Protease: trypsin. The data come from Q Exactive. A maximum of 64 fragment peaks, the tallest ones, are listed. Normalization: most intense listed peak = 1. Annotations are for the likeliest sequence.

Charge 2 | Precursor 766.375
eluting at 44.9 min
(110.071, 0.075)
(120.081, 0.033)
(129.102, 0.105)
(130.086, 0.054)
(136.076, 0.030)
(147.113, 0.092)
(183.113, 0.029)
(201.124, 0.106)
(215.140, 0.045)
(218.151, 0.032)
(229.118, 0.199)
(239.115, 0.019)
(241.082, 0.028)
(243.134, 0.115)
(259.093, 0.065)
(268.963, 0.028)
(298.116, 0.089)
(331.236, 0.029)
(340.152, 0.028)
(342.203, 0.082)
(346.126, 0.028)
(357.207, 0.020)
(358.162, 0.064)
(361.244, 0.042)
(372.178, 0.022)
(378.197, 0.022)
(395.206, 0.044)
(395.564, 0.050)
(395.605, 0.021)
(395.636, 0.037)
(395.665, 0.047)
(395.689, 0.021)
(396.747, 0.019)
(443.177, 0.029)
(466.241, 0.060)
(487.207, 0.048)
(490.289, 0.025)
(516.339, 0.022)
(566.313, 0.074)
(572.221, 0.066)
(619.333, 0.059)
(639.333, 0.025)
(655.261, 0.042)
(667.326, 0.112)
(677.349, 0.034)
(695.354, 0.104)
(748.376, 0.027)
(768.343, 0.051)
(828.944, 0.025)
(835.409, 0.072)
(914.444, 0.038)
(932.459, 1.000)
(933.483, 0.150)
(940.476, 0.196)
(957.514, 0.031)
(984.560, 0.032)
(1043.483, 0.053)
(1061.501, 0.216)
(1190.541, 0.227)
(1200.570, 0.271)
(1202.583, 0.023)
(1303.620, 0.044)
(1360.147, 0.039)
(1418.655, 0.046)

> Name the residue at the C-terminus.
K, that is, lysine.

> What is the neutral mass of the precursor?
1530.735 Da, which is the difference m/z − 1.00728 multiplied by 2.

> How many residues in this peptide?
Residues: 13.

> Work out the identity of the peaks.
129.102 y1-H2O, 130.086 y1-NH3, 147.113 y1, 201.124 a2, 215.140 int(TL), 229.118 b2, 241.082 int(EE-H2O), 243.134 int(IE), 259.093 int(EE), 340.152 int(DIE-H2O), 342.203 b3, 346.126 int(SEE), 358.162 int(DIE), 361.244 y3, 372.178 int(IEE), 443.177 int(EEPS), 487.207 int(DIEE), 490.289 y4, 572.221 int(PSEEE), 619.333 y5, 748.376 y6, 835.409 y7, 914.444 y8-H2O, 932.459 y8, 1043.483 y9-H2O, 1061.501 y9, 1190.541 y10, 1303.620 y11, 1418.655 y12

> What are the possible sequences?
IDIEEPSEEETLK (prob. 0.99)

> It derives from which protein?
ATP-dependent Clp protease ATP-binding subunit ClpA (clpA, A0A0B7GUL5, Treponema phagedenis), residues 381 to 393.

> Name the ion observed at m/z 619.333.
It is y5 at m/z 619.333: the last 5 residues (EETLK), charge 1+.